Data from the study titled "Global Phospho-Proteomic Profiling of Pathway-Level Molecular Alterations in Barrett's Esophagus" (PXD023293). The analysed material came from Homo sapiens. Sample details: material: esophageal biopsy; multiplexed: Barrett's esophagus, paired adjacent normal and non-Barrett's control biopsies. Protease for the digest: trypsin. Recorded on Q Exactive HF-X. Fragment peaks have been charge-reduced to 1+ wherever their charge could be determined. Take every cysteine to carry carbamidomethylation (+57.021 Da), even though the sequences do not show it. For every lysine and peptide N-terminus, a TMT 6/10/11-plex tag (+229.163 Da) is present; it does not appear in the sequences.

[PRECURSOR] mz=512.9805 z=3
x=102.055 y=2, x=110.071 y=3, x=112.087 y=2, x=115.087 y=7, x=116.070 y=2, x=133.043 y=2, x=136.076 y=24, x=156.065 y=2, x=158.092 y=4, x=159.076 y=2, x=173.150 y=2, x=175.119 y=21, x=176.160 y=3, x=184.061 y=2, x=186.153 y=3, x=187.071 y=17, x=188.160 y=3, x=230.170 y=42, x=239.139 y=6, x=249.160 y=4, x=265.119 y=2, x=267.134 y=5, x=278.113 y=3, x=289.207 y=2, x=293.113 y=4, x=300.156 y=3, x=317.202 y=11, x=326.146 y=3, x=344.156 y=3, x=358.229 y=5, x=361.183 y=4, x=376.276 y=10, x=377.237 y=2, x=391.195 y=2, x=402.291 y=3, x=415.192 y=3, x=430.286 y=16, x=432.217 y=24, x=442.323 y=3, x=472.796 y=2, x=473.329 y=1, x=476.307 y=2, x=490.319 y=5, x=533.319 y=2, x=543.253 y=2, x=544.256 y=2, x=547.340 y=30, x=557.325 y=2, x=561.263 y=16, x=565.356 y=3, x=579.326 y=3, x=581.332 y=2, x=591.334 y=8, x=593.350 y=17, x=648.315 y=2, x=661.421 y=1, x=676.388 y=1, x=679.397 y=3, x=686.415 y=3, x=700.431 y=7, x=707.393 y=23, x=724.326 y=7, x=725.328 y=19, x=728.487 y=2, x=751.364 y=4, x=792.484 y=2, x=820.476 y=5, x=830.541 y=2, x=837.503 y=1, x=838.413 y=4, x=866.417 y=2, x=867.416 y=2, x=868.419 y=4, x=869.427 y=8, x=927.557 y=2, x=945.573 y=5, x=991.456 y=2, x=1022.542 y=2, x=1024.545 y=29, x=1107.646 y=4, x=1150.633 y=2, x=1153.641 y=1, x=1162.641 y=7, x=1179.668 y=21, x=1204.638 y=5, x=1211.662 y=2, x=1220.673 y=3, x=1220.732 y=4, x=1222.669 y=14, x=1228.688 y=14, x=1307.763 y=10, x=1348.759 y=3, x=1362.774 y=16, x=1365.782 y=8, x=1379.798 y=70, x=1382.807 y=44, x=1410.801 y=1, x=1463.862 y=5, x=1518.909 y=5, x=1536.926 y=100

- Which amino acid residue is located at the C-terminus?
  Arginine, i.e. R.

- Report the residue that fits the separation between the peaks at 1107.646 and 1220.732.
  The gap equals 113.086 and corresponds to leucine or isoleucine (L/I), which has a residue mass of 113.084.

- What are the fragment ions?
  y1 +R (175.119); y6 (830.541); y7++ +N (472.796); y8 +Y (1107.646); y9 +L (1220.732); b1 +S (317.202); b2 +L (430.286); b3 +Y (593.350); b4 +N (707.393); b5 +L (820.476); y1-NH3 (158.092); y5-NH3 (700.431); y7-NH3 (927.557); a1 (289.207); a2 (402.291); a3 (565.356); a4 (679.397); a5 (792.484); prec (1536.926); imm R-NH3 (112.087); imm Y (136.076); tag ion (230.170)

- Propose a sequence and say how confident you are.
  SLYNLGGAKR
Probability correct: 99%

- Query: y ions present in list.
  y1, y6, y7, y8 and y9.